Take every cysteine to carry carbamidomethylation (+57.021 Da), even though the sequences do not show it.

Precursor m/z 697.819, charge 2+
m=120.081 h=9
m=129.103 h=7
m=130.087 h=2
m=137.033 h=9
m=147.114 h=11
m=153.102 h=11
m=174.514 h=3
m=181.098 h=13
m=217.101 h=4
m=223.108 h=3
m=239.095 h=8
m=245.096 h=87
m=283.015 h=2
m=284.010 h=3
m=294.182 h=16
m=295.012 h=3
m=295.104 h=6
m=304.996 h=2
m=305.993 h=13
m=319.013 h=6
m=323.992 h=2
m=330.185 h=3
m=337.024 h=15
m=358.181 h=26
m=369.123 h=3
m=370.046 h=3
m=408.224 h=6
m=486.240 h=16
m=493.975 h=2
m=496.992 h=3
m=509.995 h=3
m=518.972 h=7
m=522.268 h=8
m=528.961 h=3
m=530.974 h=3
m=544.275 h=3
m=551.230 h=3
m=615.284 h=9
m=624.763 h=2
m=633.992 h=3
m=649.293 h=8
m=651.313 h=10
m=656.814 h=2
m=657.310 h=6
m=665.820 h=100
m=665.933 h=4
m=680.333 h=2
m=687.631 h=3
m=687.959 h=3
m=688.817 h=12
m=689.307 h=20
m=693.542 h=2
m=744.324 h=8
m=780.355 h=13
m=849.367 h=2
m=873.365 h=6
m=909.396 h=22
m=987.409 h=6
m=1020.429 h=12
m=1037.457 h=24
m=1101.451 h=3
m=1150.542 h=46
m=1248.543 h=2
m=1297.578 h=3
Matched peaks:
- y1 +K, 147.114
- y2 +F, 294.182
- y3 +N, 408.224
- y4 +N, 522.268
- y5 +E, 651.313
- y6 +E, 780.355
- y7 +E, 909.396
- y8 +Q, 1037.457
- y9 +I, 1150.542
- y10 +M[Oxidation], 1297.578
- y10 2+, 649.293
- b2 +PM[Oxidation], 245.096
- b3 +I, 358.181
- b4 +Q, 486.240
- b5 +E, 615.284
- b6 +E, 744.324
- b7 +E, 873.365
- b8 +N, 987.409
- b9 +N, 1101.451
- y1-H2O, 129.103
- y1-NH3, 130.087
- y8-NH3, 1020.429
- b2-CH4SO, 181.098
- a2, 217.101
- a3, 330.185
- precursor-CH4SO 2+, 665.820
- precursor-H2O 2+, 688.817
- precursor-NH3 2+, 689.307
- imm(F), 120.081
Best hit: PM[Oxidation]IQEEENNFK
Certainty: 0.99
Modified residues: oxidation on M2
Formula: C59H91N15O22S
Order not shown by the fragments: none

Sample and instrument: Biological source: Homo sapiens. Peptide fragmentation: HCD.